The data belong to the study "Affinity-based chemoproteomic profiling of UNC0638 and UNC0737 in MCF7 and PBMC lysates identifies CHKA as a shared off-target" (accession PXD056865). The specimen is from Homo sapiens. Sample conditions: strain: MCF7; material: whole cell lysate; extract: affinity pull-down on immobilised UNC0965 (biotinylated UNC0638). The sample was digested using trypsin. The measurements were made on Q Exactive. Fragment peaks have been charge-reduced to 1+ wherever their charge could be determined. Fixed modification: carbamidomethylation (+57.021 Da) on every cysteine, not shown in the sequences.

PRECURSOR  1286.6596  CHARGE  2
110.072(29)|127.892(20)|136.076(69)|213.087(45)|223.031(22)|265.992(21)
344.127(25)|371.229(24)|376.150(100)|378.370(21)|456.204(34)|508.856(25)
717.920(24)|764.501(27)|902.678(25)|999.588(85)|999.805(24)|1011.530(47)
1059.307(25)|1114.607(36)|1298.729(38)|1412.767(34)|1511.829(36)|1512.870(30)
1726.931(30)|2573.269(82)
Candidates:
- YPDMPTAADVVNALDQQALASILR - fairly high
Mods: none
Formula: C112H182N30O37S
Error: +1.7 ppm
Matched intensity: 44%
Backbone bonds with an ion: 6 of 23
Protein's organism: Homo sapiens
Measured neutral mass: 2571.305 Da
Annotation: 376.150 b3, 999.588 y9, 136.076 Imm-Y, 1298.729 y12, 1114.607 y10, 1511.829 y14, 1412.767 y13, 456.204 PTAAD internal